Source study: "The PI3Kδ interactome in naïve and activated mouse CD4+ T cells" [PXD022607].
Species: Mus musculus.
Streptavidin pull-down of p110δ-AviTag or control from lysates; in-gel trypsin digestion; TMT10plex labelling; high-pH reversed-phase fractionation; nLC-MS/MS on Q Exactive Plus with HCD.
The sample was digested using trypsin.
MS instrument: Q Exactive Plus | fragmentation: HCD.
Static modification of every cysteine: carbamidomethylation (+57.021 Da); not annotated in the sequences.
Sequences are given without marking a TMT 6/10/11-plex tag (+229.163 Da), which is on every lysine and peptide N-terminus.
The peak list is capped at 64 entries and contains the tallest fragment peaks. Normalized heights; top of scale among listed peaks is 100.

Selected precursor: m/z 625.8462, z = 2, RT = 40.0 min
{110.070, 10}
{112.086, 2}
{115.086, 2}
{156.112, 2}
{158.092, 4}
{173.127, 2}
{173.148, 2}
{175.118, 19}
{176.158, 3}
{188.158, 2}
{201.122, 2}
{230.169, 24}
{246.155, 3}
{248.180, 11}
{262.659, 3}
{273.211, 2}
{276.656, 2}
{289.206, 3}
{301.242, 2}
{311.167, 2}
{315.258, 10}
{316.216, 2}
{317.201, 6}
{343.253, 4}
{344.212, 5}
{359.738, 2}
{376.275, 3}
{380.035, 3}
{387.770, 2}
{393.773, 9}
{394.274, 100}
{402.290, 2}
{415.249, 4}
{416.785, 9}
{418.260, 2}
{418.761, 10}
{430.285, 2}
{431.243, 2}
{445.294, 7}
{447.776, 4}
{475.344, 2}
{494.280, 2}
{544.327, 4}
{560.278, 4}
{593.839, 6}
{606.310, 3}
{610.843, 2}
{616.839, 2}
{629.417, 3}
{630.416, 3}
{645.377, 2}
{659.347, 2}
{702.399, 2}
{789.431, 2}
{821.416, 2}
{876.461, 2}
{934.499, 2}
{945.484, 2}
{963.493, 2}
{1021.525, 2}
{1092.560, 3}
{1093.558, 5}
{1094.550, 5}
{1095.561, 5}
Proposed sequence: SLNTGSSSIR, probability 99%
Elemental formula: C48[13C]4H92N15[15N]O19; Protein: TRAF-type zinc finger domain-containing protein 1 (Trafd1, Q3UDK1); Residues: 320-329; Organism: Mus musculus; Measured neutral mass: 1249.678 Da
Marked peaks:
* 112.086 = imm R-NH3
* 158.092 = y1-NH3
* 175.118 = y1
* 230.169 = whole tag
* 289.206 = a1
* 317.201 = b1
* 402.290 = a2
* 430.285 = b2
* 544.327 = b3
* 606.310 = y6
* 616.839 = prec-H2O++
* 645.377 = b4
* 702.399 = b5
* 789.431 = b6
* 821.416 = y8
* 876.461 = b7
* 934.499 = y9
* 945.484 = b8-H2O
* 963.493 = b8